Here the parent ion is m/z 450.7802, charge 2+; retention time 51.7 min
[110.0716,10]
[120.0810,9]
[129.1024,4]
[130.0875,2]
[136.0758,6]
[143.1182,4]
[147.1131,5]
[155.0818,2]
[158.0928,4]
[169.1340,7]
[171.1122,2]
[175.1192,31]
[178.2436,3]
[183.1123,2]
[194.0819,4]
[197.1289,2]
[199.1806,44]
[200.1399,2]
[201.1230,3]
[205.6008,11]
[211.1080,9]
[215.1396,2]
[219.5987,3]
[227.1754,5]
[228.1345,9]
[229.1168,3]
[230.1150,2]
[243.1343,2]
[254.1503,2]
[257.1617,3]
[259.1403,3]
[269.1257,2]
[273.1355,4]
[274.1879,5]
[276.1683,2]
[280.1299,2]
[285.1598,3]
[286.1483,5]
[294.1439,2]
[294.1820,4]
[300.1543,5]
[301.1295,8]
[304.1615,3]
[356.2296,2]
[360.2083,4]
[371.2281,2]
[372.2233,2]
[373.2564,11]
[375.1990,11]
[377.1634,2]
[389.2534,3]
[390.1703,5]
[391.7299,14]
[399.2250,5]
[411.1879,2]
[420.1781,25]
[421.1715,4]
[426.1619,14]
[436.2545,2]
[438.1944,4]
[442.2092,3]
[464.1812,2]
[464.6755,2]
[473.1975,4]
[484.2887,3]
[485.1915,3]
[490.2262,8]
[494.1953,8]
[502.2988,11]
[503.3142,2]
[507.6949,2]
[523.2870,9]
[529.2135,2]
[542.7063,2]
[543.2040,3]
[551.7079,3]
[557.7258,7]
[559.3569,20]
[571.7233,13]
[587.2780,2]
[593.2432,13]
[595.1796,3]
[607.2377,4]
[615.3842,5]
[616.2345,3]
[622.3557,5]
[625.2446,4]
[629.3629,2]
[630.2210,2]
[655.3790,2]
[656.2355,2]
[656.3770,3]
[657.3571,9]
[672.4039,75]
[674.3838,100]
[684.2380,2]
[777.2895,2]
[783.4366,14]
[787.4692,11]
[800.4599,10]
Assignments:
175.1192 y1 +R
276.1683 y2 +T
389.2534 y3 +L
559.3569 y5 +GI
674.3838 y6 +D
787.4692 y7 +I
227.1754 b2 +LI
399.2250 b4 +DG
158.0928 y1-NH3
259.1403 y2-NH3
372.2233 y3-NH3
656.3770 y6-H2O
657.3571 y6-NH3
199.1806 a2
371.2281 a4
Top candidate: LIDGILTR [0.99]
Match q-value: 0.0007
Order taken from the database: none

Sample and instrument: Sampled organism(s): Moorella thermoacetica ATCC 39073. Experimental condition: strain: ATCC 39073. Protease used: trypsin. Acquisition details: instrument Orbitrap Fusion Lumos, fragmentation HCD.